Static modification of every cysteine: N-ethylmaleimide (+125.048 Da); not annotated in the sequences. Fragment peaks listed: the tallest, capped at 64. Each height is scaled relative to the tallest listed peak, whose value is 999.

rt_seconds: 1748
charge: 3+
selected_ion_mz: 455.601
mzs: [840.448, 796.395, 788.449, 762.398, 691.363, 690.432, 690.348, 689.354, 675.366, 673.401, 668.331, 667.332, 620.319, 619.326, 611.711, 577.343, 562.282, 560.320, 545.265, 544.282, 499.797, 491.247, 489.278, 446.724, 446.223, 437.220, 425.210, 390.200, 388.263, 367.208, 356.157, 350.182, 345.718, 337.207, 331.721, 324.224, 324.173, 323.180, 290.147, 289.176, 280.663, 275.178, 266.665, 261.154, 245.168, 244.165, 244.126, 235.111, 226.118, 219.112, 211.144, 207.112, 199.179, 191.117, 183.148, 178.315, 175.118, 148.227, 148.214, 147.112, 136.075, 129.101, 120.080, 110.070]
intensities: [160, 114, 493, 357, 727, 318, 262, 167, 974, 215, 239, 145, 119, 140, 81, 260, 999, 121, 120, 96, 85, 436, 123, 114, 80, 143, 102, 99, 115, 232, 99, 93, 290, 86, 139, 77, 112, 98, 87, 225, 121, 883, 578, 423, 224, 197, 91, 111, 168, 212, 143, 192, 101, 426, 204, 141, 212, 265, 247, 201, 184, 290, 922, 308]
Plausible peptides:
1) KTHPLLIATENK - almost certain, 99%
Modifications: none
Elemental formula: C61H105N17O18
Calculated mass: 1363.7823 Da
Share of listed intensity explained: 40%
Backbone bonds with an ion: 8 of 11
Neutral mass: 1363.781 Da
Fragment assignments:
110.07	immonium H
129.10	y1-H2O
147.11	y1
244.13	y2-NH3
261.15	y2
280.66	b5-NH3^2+
289.18	b5^2+
337.21	b6-NH3^2+
345.72	b6^2+
350.18	b3-NH3
367.21	b3
390.20	y3
491.25	y4
499.80	y9^2+
560.32	b5-NH3
562.28	y5
577.34	b5
673.40	b6-NH3
675.37	y6
690.43	b6
788.45	y7

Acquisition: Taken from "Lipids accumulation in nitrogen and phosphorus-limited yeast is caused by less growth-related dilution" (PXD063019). Species in the dataset: Yarrowia lipolytica and Rhodotorula toruloides. Protein digestion was performed with trypsin. The fragments were produced by HCD.